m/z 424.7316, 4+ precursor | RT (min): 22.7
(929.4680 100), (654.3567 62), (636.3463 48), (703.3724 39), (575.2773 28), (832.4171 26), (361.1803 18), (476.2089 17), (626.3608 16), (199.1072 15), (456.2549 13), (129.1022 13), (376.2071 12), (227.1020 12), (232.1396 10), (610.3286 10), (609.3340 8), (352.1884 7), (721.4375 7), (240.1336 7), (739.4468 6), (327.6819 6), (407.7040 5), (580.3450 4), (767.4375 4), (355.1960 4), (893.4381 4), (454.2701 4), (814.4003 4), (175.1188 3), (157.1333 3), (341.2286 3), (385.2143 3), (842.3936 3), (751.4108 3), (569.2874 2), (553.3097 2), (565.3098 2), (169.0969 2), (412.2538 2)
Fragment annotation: 175.1188 y1+ +R, 232.1396 y2+ +G, 361.1803 y3+ +E, 476.2089 y4+ +D, 575.2773 y5+ +V, 703.3724 y6+ +K, 352.1884 y6++, 832.4171 y7+ +E, 929.4680 y8+ +P, 341.2286 b3+ +ALR, 456.2549 b4+ +D, 553.3097 b5+ +P, 654.3567 b6+ +T, 327.6819 b6++, 767.4375 b7+ +I, 814.4003 y7-H2O+, 407.7040 y7-H2O++, 636.3463 b6-H2O+, 157.1333 a2+, 626.3608 a6+, 739.4468 a7+, 199.1072 internal PT, 227.1020 internal PE, 355.1960 internal PEK
Top candidate: ALRDPTIPEKVDEGR
Confidence in the match: 99%
PTMs: none | Formula: C72H122N22O25 | Theoretical neutral mass: 1694.8951 Da | Precursor error: +1.3 ppm | Share of listed intensity explained: 84% | Bonds covered: 12 of 14 | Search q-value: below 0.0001 | Source protein: Elongator complex protein 1 (SMACR_06237, A0A8S8ZUJ7) | Protein positions: 209-223 | Species: Sordaria macrospora | Observed mass: 1694.897 Da | Stretches of unproven order: A1-R3

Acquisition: The material is from Sordaria macrospora. Conditions of this sample: strain: R19027 (wild type); genotype: wild type; genome: PRJNA391581; material: mycelium; time: 7 days; medium: BMM liquid medium; method: trypsin digestion, pH 8. The digesting enzyme was trypsin.